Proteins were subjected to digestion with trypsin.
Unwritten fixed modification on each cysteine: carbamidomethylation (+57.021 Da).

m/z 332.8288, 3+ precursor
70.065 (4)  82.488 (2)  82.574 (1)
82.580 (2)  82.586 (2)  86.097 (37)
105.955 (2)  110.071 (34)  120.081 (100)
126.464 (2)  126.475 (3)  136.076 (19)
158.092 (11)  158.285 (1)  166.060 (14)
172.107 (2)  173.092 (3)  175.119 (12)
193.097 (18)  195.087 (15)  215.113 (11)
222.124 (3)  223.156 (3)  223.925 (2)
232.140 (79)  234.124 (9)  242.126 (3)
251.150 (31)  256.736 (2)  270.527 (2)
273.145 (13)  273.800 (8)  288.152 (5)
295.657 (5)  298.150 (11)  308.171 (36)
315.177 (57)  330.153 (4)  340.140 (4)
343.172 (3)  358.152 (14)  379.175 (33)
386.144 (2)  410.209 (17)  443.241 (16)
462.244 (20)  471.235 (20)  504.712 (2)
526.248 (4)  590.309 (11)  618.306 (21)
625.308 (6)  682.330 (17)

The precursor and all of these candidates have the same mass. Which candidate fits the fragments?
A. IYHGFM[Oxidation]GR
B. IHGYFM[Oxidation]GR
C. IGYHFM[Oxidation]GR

B. Matched fragment ions of the b and y series: 6 for A, 8 for B and 6 for C.

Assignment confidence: 99%
Explained peaks: 175.12 y1; 232.14 y2; 379.18 y3; 526.25 y4; 251.15 b2; 308.17 b3; 471.24 b4; 618.31 b5; 158.09 y1-NH3; 215.11 y2-NH3; 315.18 y3-CH4SO; 462.24 y4-CH4SO; 625.31 y5-CH4SO; 682.33 y6-CH4SO; 223.16 a2; 443.24 a4; 590.31 a5; 195.09 internal-HG; 358.15 internal-HGY; 86.10 immonium L/I; 110.07 immonium H; 120.08 immonium F; 136.08 immonium Y